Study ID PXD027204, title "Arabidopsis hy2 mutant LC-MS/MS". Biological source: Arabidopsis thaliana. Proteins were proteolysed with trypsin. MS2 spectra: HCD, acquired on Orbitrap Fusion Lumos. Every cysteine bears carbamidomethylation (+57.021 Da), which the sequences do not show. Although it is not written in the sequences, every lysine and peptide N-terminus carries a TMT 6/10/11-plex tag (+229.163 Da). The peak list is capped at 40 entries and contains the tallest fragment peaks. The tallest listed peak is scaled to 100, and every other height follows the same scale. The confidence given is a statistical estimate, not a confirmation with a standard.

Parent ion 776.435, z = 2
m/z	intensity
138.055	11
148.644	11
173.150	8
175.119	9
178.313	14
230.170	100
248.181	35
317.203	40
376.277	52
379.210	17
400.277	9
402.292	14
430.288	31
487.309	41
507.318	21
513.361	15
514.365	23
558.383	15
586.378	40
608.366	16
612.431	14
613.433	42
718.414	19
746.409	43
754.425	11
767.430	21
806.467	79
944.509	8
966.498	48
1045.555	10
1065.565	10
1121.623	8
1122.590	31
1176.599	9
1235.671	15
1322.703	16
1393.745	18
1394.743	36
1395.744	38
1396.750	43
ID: SLGVCPTTMK
Probability: 0.99
Modifications: only the fixed ones; Monoisotopic mass: 1550.8566 Da; Backbone bonds with an ion: 8 of 9; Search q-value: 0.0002; Measured neutral mass: 1550.855 Da
Peaks accounted for: 230.170 intact tag, 317.203 b1, 376.277 y1, 402.292 a2, 430.288 b2, 487.309 b3, 507.318 y2, 558.383 a4, 586.378 b4, 608.366 y3, 718.414 a5, 746.409 b5, 767.430 precursor-H2O^2, 806.467 y5, 944.509 b7, 966.498 y6, 1045.555 b8, 1065.565 y7, 1122.590 y8, 1176.599 b9, 1235.671 y9